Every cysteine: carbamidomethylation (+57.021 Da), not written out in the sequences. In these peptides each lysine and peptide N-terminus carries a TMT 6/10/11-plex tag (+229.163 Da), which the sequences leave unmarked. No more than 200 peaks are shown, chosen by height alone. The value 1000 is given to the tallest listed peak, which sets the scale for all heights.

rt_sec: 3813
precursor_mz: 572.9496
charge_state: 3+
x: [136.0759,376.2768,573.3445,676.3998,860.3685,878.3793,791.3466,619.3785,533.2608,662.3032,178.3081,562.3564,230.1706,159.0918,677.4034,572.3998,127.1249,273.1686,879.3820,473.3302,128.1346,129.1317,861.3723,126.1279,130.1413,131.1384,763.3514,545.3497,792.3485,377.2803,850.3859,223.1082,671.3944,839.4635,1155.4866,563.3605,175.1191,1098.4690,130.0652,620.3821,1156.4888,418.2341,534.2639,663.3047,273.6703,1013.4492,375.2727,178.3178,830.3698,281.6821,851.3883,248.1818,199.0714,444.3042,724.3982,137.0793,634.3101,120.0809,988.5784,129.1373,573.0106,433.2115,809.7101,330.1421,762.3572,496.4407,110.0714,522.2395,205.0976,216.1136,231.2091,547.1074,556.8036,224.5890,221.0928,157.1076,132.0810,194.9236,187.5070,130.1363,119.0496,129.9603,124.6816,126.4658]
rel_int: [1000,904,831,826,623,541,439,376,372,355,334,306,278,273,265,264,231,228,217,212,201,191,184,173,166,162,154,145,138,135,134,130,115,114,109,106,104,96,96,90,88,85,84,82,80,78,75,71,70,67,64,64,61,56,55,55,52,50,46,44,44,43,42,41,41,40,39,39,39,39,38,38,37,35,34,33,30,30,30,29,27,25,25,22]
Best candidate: GMDEESYGGWK
Confidence: 99%
Modified residues: only the fixed ones
Chemical formula: C70[13C]8H115N15[15N]2O24S
Precursor mass error: +2.3 ppm
Share of listed intensity explained: 74%
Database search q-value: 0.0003
Neutral mass: 1715.827 Da
Fragment matches: 136.0759 imm(Y), 376.2768 y(1)+, 676.3998 y(4)+, 860.3685 b(6)-H2O+, 878.3793 b(6)+, 791.3466 b(5)+, 619.3785 y(3)+, 533.2608 b(3)+, 662.3032 b(4)+, 562.3564 y(2)+, 230.1706 cleaved tag, 159.0918 imm(W), 677.4034 y(4)+ 13C, 127.1249 reporter, 273.1686 y(2)-NH3++, 879.3820 b(6)+ 13C, 128.1346 reporter, 129.1317 reporter, 861.3723 b(6)-H2O+ 13C, 126.1279 reporter, 130.1413 reporter, 131.1384 reporter, 763.3514 a(5)+, 792.3485 b(5)+ 13C, 377.2803 y(1)+ 13C, 850.3859 a(6)+, 839.4635 y(5)+, 1155.4866 b(9)+, 563.3605 y(2)+ 13C, 1098.4690 b(8)+, 620.3821 y(3)+ 13C, 1156.4888 b(9)+ 13C, 418.2341 b(2)+, 534.2639 b(3)+ 13C, 663.3047 b(4)+ 13C, 273.6703 y(2)-NH3++ 13C, 281.6821 y(2)++, 851.3883 a(6)+ 13C, 137.0793 imm(Y) 13C, 634.3101 a(4)+, 129.1373 reporter, 221.0928 YG internal, 130.1363 reporter

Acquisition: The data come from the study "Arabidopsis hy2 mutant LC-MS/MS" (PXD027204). The sample was obtained from Arabidopsis thaliana. Seedlings lysed in urea/SDS buffer, FASP digestion, TMT6 labelling, offline pre-fractionation on Ultimate 3000, nano-LC-MS/MS on Orbitrap Fusion Lumos with EASY-nLC; Proteome Discoverer 2.1 and Scaffold Q+. The sample: strain: Col-4; material: seedlings; genotype: wild type; medium: half-strength Murashige and Skoog, 1% sucrose, agar; fraction: 5. Peptides were produced with trypsin as the protease. Measured on Orbitrap Fusion Lumos (HCD).